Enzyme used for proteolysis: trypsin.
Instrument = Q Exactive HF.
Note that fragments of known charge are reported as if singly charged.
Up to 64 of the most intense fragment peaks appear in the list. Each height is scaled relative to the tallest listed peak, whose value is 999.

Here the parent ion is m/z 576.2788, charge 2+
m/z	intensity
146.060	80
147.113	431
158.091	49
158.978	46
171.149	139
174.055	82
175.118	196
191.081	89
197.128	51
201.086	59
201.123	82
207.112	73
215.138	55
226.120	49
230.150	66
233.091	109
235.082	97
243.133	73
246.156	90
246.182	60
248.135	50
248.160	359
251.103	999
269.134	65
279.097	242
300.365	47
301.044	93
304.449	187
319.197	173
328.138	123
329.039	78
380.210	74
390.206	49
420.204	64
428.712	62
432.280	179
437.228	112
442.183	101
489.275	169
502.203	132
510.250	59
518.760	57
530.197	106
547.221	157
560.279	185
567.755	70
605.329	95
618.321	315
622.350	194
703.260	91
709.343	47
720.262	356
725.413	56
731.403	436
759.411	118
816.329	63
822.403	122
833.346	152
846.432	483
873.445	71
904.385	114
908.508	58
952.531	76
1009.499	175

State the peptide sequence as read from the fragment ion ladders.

The precursor, m/z 576.2788 with charge state 2+, has neutral mass 1150.543 Da.

Reading from the C-terminal end, the y series starts at water plus a proton (19.018):
y1 147.113: +128.095 = K
y2 248.160: +101.047 = T
y3 319.197: +71.037 = A
y4 432.280: +113.083 = L/I
y5 622.350: +190.070 = W(+3.99)
y6 759.411: +137.061 = H
y7 873.445: +114.034 = N
From the last y ion to the intact peptide (MH+): 278.11 = a gap that could be D + Y, or F + M

Beginning at a proton (1.007), read the b ions from the N-terminus:
b2 279.097: +278.090 = a gap that could be D + Y, or F + M, or M + M(+15.99)
b4 530.197: +251.100 = a gap that could be H + N
b5 720.262: +190.065 = W(+3.99)
b6 833.346: +113.084 = L/I
b7 904.385: +71.039 = A
Difference between MH+ less water and the last b ion: 229.15 = a gap that could be K + T

What the steps support is {278.090}NHW[+3.9949]LATK; they leave the rest open. Read L as L or I.

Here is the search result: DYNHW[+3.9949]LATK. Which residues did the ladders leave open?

DY weighs 278.090, for the gap of 278.090.
The whole peptide comes to 1150.541 Da, against 1150.543 measured.

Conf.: 90%
Fragment annotation:
m/z 147.113: y1
m/z 230.150: y2-18
m/z 248.160: y2
m/z 251.103: a2
m/z 279.097: b2
m/z 319.197: y3
m/z 328.138: internal HW[+3.9949]
m/z 380.210: y6^2
m/z 428.712: y7-17^2
m/z 432.280: y4
m/z 437.228: y7^2
m/z 442.183: internal NHW[+3.9949]
m/z 502.203: a4
m/z 510.250: y8-17^2
m/z 518.760: y8^2
m/z 530.197: b4
m/z 567.755: precursor-17^2
m/z 605.329: y5-17
m/z 622.350: y5
m/z 703.260: b5-17
m/z 720.262: b5
m/z 759.411: y6
m/z 816.329: b6-17
m/z 833.346: b6
m/z 873.445: y7
m/z 904.385: b7